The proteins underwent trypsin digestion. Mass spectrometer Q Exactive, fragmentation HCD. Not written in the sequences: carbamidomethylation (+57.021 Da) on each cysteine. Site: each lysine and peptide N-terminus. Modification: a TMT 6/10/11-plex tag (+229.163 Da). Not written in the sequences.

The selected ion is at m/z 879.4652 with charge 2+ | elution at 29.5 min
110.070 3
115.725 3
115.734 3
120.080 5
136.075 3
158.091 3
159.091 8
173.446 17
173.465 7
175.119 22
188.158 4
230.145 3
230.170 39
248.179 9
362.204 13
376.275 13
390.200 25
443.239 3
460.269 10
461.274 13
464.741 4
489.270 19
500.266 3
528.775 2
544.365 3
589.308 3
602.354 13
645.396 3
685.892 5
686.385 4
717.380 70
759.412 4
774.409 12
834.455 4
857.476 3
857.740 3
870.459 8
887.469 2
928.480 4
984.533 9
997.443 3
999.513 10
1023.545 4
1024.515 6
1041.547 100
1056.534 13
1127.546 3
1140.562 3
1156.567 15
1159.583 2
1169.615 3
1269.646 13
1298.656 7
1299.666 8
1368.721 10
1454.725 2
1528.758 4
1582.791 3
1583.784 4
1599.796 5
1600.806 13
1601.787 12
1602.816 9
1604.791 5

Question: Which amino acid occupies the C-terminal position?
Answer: Arginine (R)

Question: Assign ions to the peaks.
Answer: 158.091 is y1-NH3, 159.091 is imm W, 175.119 is y1, 230.170 is whole tag, 362.204 is a1, 390.200 is b1, 443.239 is y3-NH3, 460.269 is y3, 461.274 is a2, 489.270 is b2, 589.308 is y4, 602.354 is b3, 717.380 is b4, 759.412 is y6, 774.409 is b5, 870.459 is parent-H2O(2+), 887.469 is y8, 928.480 is b7, 984.533 is y9, 999.513 is b8, 1023.545 is y10-H2O, 1024.515 is y10-NH3, 1041.547 is y10, 1056.534 is b9, 1156.567 is y11, 1169.615 is b10, 1269.646 is y12, 1298.656 is b11, 1299.666 is b11+i, 1368.721 is y13, 1583.784 is b13

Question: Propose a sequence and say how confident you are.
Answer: CVLDGPGAGIEWVR, 0.99

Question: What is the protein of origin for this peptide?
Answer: Leucine-rich repeat and WD repeat-containing protein 1 (AT9943_LOCUS5251, A0A7G2E253), residues 732 to 745 (other genes whose proteins hold it: 3).

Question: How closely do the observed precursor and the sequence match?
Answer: Using the theoretical m/z of 879.4639, one obtains an error of +1.4 ppm.

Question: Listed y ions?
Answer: y1, y3, y4, y6, y8, y9, y10, y11, y12 and y13.